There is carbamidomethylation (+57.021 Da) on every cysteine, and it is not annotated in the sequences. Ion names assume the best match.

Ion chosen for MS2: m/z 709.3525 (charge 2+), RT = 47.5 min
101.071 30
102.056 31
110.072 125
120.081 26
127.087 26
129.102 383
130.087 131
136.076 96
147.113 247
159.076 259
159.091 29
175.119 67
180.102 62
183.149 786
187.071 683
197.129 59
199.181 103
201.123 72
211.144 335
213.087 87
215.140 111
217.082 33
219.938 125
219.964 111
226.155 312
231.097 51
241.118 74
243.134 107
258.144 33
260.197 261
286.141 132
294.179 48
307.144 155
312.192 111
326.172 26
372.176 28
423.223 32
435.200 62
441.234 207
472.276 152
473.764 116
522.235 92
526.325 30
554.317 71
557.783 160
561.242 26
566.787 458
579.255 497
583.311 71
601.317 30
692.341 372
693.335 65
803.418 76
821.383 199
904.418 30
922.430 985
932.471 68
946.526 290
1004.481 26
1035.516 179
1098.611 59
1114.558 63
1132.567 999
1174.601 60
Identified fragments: 1132.567 y10 | 922.430 y8 | 183.149 int. PI-CO | 187.071 b2 | 579.255 y5 | 566.787 y10(2+) | 129.102 y1-H2O | 692.341 y6 | 211.144 int. PI | 159.076 a2 | 147.113 y1 | 441.234 int. PITE | 821.383 y7 | 1035.516 y9 | 557.783 y10-H2O(2+) | 307.144 y2 | 286.141 b3 | 130.087 y1-NH3 | 312.192 int. PIT | 215.140 int. IT | 243.134 int. EI | 522.235 y4 | 213.087 int. TE-H2O | 554.317 int. PITEI | 1114.558 y10-H2O | 435.200 y3 | 197.129 int. VP | 231.097 int. TE | 294.179 int. PIT-H2O | 258.144 a3 | 102.056 E immonium | 904.418 y8-H2O | 101.071 Q immonium | 561.242 y5-H2O
First choice: DAVPITEIGSQCK (prob. 0.99)
Monoisotopic mass: 1416.6919 Da; Intensity explained: 76%; Residues whose order the peaks leave open: D1-A2

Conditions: Material from Drosophila melanogaster was analysed. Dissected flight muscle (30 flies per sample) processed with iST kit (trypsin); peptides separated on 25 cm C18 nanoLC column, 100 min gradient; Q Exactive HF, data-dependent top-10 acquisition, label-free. Conditions of this sample: material: flight muscle. Protein cleavage by trypsin. Acquisition: HCD on Q Exactive HF.